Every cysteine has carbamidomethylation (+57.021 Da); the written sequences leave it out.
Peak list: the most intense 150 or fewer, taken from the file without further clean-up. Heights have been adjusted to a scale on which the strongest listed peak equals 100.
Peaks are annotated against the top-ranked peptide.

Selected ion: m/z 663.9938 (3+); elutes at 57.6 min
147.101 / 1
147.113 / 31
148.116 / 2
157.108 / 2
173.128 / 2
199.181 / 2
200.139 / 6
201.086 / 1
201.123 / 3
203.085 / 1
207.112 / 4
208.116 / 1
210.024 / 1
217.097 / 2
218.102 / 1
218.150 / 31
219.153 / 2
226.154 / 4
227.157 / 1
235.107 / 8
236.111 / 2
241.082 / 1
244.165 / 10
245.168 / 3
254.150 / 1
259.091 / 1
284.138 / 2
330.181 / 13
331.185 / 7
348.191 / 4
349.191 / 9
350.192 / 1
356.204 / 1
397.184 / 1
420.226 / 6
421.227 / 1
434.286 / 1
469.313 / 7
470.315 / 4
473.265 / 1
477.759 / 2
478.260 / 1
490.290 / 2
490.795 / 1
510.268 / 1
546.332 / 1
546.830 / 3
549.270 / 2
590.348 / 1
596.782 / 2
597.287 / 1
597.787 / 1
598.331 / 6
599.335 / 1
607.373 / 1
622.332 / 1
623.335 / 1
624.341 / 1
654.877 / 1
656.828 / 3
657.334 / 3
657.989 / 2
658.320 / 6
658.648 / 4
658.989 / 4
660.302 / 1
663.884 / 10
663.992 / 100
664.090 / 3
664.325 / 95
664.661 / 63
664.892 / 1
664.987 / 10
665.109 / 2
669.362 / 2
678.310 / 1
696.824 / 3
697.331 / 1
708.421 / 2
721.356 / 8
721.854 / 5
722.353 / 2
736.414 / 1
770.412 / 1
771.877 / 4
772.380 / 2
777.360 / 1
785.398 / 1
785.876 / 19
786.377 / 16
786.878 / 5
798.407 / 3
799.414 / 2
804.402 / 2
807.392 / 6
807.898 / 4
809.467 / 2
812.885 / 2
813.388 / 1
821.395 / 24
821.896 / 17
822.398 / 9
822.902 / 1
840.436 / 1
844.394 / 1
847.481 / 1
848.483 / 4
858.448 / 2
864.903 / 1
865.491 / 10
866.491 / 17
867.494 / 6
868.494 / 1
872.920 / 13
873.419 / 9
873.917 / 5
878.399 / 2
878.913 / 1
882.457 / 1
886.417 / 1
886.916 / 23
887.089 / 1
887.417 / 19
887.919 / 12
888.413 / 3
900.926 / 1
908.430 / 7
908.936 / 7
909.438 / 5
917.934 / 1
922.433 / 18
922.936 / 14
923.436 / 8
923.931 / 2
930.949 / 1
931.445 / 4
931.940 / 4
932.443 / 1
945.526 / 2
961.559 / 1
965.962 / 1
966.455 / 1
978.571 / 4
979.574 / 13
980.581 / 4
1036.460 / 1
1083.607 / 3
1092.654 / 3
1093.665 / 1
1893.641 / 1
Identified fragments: y1 at 147.113, y2 at 218.150, y3 at 349.191, y4 at 420.226, y5 at 549.270, y6 at 678.310, y9 at 1036.460, y10(2+) at 596.782, y12(2+) at 696.824, b3 at 356.204, b5 at 598.331, b6 at 669.362, b7 at 798.407, b8(2+) at 477.759, b11(2+) at 656.828, b12(2+) at 721.356, b13(2+) at 785.876, b14(2+) at 821.395, b15(2+) at 886.916, b16(2+) at 922.433, y2-H2O at 200.139, y2-NH3 at 201.123, y6-H2O at 660.302, y16-H2O(2+) at 908.430, b13-NH3(2+) at 777.360, b14-NH3(2+) at 812.885, b15-NH3(2+) at 878.399, a7 at 770.412, precursor-H2O(3+) at 657.989, precursor-NH3(3+) at 658.320, precursor(3+) at 663.992, int(EA) at 201.086, int(AM) at 203.085, int(EE-H2O) at 241.082, int(EE) at 259.091, y1 iso1 at 148.116, y2 iso1 at 219.153, y3 iso1 at 350.192, y4 iso1 at 421.227, b8(2+) iso1 at 478.260, y10(2+) iso1 at 597.287, y10(2+) iso2 at 597.787, b5 iso1 at 599.335, b11(2+) iso1 at 657.334, precursor-NH3(3+) iso1 at 658.648, precursor(3+) iso1 at 664.325, precursor(3+) iso2 at 664.661, y12(2+) iso1 at 697.331, b12(2+) iso1 at 721.854, b12(2+) iso2 at 722.353, b13(2+) iso1 at 786.377, b13(2+) iso2 at 786.878, b7 iso1 at 799.414, b14-NH3(2+) iso1 at 813.388, b14(2+) iso1 at 821.896, b14(2+) iso2 at 822.398, b14(2+) iso3 at 822.902, b15(2+) iso1 at 887.417, b15(2+) iso2 at 887.919, y16-H2O(2+) iso1 at 908.936, y16-H2O(2+) iso2 at 909.438, b16(2+) iso1 at 922.936, b16(2+) iso2 at 923.436, b16(2+) iso3 at 923.931
Shortlist:
  RAQLEAERQTEEEAMAK: 0.99
Chemical formula: C80H136N26O31S | Calculated mass: 1988.9586 Da | Precursor error: +0.5 ppm | Explained intensity: 69% | Protein: Uncharacterized protein (LtaPh_1612200, A0A640KCQ4) | Protein positions: 555-571 | Organism: Leishmania tarentolae | Precursor neutral mass: 1988.960 Da | Stretches of unproven order: R1-Q3, L4-E5, Q9-E11

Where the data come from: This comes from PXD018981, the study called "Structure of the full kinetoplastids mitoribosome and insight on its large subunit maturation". The study covers Leishmania tarentolae and Trypanosoma cruzi cruzi. Protease for the digest: trypsin. Acquisition: HCD on Q Exactive.